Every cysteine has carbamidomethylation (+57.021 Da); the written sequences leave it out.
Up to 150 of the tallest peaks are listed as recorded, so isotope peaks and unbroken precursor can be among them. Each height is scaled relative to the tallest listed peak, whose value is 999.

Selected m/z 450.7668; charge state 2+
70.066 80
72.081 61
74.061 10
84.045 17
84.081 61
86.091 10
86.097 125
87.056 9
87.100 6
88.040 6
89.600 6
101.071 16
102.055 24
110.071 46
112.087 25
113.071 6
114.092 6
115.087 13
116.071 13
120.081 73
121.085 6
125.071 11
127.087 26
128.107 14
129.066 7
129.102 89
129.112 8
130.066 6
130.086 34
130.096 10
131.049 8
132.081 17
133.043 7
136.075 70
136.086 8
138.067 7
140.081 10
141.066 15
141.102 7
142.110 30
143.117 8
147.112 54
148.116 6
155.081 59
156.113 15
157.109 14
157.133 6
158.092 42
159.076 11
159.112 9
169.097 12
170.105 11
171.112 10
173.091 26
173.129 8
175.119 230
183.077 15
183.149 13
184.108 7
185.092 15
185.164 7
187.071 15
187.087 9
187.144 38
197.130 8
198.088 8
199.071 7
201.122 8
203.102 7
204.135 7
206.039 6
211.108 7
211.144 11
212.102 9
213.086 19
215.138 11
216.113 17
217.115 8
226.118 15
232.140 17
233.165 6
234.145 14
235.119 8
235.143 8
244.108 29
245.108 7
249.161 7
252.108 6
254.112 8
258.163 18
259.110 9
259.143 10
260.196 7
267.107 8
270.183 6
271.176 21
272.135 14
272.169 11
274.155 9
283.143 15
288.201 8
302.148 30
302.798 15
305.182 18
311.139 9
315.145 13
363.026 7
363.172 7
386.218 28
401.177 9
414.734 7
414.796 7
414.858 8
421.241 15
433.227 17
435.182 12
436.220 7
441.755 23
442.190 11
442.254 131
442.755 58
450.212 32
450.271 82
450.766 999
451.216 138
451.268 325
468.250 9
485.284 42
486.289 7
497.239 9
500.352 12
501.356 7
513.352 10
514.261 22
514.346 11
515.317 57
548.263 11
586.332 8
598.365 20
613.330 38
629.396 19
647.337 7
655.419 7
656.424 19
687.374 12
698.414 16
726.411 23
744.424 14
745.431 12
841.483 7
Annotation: 72.081 is immonium V | 84.045 is immonium E-H2O | 86.097 is immonium L/I | 87.100 is immonium L/I iso1 | 102.055 is immonium E | 112.087 is immonium R-NH3 | 129.112 is a1 | 157.109 is y1-H2O | 158.092 is y1-NH3 | 175.119 is y1 | 271.176 is y2-NH3 | 272.135 is b2 | 288.201 is y2 | 401.177 is b3 | 442.254 is p-NH3++ | 442.755 is p-NH3++ iso1 | 450.766 is p++ | 451.268 is p++ iso1 | 497.239 is b4-NH3 | 500.352 is y4 | 501.356 is y4 iso1 | 514.261 is b4 | 613.330 is b5 | 629.396 is y5 | 698.414 is a6 | 726.411 is b6 | 744.424 is y6 | 745.431 is y6 iso1
Call: RN(+0.98)ELVIR, probability 99%
PTMs: deamidation on N2
Calculated monoisotopic mass: 899.5189 Da
Error: +0.2 ppm
Matched intensity: 51%
Cleavages seen: 6 of 6
Precursor neutral mass: 899.519 Da

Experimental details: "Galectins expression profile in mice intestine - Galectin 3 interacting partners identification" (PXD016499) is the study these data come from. The specimen is from Mus musculus. Experimental condition: strain: C57BL/6; material: jejunum enterocytes. Digestion: trypsin. Method used for fragmentation: HCD.